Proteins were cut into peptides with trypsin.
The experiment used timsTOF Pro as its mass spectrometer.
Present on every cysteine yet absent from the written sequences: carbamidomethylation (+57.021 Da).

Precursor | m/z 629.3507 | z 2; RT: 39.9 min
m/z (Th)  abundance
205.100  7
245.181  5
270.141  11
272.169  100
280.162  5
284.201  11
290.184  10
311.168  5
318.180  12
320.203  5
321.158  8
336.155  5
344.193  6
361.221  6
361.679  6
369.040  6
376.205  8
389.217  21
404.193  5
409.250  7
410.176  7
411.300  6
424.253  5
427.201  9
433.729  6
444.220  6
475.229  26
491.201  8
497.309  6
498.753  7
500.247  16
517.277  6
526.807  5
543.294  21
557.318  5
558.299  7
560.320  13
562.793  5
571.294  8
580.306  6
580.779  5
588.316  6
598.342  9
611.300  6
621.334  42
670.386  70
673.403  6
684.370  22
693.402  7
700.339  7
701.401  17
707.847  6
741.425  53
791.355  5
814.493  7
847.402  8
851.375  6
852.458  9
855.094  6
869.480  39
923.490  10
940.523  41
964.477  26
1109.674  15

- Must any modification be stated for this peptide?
  No modifications to list.

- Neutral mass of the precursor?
  From (m/z − 1.00728) × 2 we get 1256.687 Da.

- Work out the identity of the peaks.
  205.100  b2
272.169  y2
290.184  a3
318.180  b3
361.221  a4
389.217  b4
427.201  y4-NH3
444.220  y4
500.247  b5-NH3
517.277  b5
560.320  a6
571.294  b6-NH3
588.316  b6
670.386  y6
673.403  a7
684.370  b7-NH3
701.401  b7
741.425  y7
814.493  b8
852.458  y8-NH3
869.480  y8
923.490  y9-NH3
940.523  y9

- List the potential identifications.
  {"FGIAQALIGDPR": "99%"}